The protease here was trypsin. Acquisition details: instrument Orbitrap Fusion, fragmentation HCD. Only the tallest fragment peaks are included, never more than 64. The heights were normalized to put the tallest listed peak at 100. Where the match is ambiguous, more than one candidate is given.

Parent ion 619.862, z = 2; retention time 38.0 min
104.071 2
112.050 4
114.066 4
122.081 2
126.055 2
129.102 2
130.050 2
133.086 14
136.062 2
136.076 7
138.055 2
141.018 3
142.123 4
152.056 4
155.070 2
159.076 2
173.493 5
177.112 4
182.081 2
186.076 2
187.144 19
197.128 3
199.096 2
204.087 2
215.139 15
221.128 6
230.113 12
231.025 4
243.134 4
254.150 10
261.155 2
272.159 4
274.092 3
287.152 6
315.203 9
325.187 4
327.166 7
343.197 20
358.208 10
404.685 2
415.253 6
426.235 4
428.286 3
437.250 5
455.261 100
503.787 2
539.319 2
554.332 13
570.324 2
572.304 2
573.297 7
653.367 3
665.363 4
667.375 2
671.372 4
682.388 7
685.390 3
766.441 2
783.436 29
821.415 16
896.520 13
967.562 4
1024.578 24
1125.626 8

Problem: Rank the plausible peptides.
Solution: ITGALTQVPPGGK, probability 0.99

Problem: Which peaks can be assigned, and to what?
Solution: 261.16: y3 +GGK; 358.21: y4 +P; 455.26: y5 +P; 554.33: y6 +V; 682.39: y7 +Q; 783.44: y8 +T; 896.52: y9 +L; 967.56: y10 +A; 1024.58: y11 +G; 1125.63: y12 +T; 215.14: b2 +IT; 272.16: b3 +G; 343.20: b4 +A; 685.39: b7 +LTQ; 129.10: y1-H2O; 665.36: y7-NH3; 503.79: y11-H2O²⁺; 197.13: b2-H2O; 254.15: b3-H2O; 325.19: b4-H2O; 539.32: b6-H2O; 667.38: b7-H2O; 766.44: b8-H2O; 187.14: a2; 315.20: a4; 159.08: internal-TG; 230.11: internal-TQ; 426.24: internal-TQVP

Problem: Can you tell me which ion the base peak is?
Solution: The ion at m/z 455.261 is y5, corresponding to the last 5 residues (PPGGK), charge 1+.

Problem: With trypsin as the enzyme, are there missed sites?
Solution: No.

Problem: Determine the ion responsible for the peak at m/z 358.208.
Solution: m/z 358.208 is y4: the last 4 residues (PGGK), charge 1+.